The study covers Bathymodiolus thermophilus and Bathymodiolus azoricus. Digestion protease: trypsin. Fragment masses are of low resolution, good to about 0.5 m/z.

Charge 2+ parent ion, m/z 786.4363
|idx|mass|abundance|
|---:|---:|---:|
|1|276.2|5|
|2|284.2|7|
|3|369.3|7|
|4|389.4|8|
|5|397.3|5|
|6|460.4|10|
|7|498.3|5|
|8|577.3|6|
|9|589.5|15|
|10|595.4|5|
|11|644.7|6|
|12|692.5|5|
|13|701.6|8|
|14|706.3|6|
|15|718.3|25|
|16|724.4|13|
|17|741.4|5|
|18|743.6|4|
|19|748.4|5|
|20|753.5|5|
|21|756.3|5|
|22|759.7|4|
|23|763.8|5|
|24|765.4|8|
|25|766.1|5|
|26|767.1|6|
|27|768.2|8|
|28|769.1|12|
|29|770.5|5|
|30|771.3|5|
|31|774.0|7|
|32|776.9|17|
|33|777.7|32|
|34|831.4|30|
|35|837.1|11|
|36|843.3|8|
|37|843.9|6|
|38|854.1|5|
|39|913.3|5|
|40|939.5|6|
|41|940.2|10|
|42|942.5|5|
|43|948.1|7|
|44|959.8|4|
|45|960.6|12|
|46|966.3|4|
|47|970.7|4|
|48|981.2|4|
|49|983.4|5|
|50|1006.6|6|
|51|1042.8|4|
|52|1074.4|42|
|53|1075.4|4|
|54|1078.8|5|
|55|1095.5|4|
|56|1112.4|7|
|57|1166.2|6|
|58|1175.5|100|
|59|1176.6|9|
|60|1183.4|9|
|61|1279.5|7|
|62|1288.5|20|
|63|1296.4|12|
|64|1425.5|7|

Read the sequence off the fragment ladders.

Precursor m/z 786.4363, charge 2+, neutral mass 1570.858 Da.

y series read C-terminus first; origin at water plus a proton (19.018):
y2 276.2: +257.2 = a mass that would fit A + W, or E + K/Q, or R + T
y4 460.4: +184.2 = a mass that would fit A + L/I, or P + S
y5 589.5: +129.1 = E
y6 718.3: +128.8 = E
y7 831.4: +113.1 = L/I
y8 960.6: +129.2 = E
y9 1074.4: +113.8 = N
y10 1175.5: +101.1 = T
y11 1288.5: +113.0 = L/I
Remainder from the last y ion to MH+: 283.4 = a mass that would fit P + W

The b-ion series, read from the N-terminus, with a start of 1.007 (one proton):
b ion 284.2: +283.2 = a mass that would fit P + W
b ion 397.3: +113.1 = L/I
b ion 498.3: +101.0 = T
b ion 741.4: +243.1 = a mass that would fit D + K/Q, or E + N, or G + W, or R + S
b ion 983.4: +242.0 = a mass that would fit E + L/I, or K/Q + N
b ion 1112.4: +129.0 = E
b ion 1183.4: +71.0 = A
b ion 1296.4: +113.0 = L/I
b ion 1425.5: +129.1 = E
Delta (MH+ - H2O - last b): 128.4 = K/Q

These steps get as far as [283.2 Da]LTNELEEALE(K/Q), leaving the gaps open. Any L could be I.

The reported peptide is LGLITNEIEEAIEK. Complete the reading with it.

Gap 283.2 -> LGL (283.190)
Calculated mass 1570.845 Da; observed 1570.858 Da.

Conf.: 0.90
Matched peaks: 1175.5 y10 | 1074.4 y9 | 777.7 precursor-H2O++ | 831.4 y7 | 718.3 y6 | 1288.5 y11 | 589.5 y5 | 724.4 b7-NH3 | 960.6 y8 | 1296.4 b12 | 460.4 y4 | 1183.4 b11 | 1176.6 y10 isotope | 1112.4 b10 | 369.3 a4 | 1425.5 b13 | 284.2 b3 | 1279.5 b12-NH3 | 644.7 y11++ | 397.3 b4 | 741.4 b7 | 276.2 y2 | 942.5 y8-H2O | 983.4 b9 | 595.4 b6-NH3 | 498.3 b5 | 1075.4 y9 isotope | 1095.5 b10-NH3 | 966.3 b9-NH3